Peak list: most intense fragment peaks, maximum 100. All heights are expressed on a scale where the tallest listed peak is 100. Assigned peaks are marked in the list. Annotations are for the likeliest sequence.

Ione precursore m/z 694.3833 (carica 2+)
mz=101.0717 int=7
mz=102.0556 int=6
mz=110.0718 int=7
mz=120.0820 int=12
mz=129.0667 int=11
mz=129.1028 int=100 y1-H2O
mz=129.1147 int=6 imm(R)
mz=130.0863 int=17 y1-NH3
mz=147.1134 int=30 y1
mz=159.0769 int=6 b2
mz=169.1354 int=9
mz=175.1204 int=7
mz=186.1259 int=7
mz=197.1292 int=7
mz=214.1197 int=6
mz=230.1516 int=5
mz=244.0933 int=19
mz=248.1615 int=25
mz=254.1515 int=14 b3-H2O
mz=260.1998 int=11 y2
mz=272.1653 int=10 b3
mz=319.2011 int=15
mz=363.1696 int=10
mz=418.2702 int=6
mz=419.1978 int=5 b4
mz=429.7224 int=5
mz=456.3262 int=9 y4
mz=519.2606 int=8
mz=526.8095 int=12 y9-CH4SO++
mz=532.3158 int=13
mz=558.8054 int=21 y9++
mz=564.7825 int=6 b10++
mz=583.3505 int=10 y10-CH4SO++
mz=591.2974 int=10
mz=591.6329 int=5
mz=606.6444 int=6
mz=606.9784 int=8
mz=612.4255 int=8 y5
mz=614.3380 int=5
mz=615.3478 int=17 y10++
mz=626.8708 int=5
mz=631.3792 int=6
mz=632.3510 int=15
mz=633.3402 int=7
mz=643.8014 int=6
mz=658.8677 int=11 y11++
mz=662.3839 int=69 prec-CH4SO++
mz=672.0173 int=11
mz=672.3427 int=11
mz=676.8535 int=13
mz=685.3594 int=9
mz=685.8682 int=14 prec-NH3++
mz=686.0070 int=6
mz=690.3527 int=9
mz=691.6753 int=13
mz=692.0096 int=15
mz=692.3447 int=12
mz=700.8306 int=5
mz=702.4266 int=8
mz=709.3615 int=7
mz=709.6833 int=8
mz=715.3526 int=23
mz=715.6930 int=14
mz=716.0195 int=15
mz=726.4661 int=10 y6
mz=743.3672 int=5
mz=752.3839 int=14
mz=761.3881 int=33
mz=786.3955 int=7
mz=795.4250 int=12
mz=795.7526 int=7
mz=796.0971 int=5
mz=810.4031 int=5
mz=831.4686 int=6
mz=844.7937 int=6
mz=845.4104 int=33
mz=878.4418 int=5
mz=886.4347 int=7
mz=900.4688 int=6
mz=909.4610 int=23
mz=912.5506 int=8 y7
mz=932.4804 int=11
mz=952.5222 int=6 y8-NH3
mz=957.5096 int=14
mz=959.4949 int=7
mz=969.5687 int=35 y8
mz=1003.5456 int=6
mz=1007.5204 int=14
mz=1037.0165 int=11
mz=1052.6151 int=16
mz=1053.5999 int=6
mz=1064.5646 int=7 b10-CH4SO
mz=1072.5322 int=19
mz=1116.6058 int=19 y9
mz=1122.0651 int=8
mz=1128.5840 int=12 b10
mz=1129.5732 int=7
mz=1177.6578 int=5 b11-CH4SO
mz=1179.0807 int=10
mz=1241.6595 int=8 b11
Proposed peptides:
  ASIM[+15.9949]GWNRPVIK	secure, 99%
PTMs: oxidation on M4
Elemental formula: C62H102N18O16S
Calculated mass: 1386.7442 Da
Neutral mass: 1386.752 Da
Further peaks fit a co-eluting peptide: AGDFKIEPVKADDRNDATEAVNVATK (4+), giving 129.0667 = b2 | 244.0933 = b3 | 248.1615 = y2 | 319.2011 = y3 | 418.2702 = y4 | 519.2606 = b5 | 532.3158 = y5 | 631.3792 = y6 | 761.3881 = b7 | 831.4686 = y8 | 957.5096 = b9 | 1003.5456 = y10

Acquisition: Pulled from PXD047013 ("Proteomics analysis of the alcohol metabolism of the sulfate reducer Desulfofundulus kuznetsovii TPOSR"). Sample species: Desulfofundulus sp. TPOSR. The sample: strain: TPOSR (DSM 110707); genome: GCF_011393055.1; material: cells; treatment: lactate (20 mM) as electron donor; time: mid-exponential phase. Protease for the digest: trypsin. Setup: Orbitrap Exploris 480, HCD.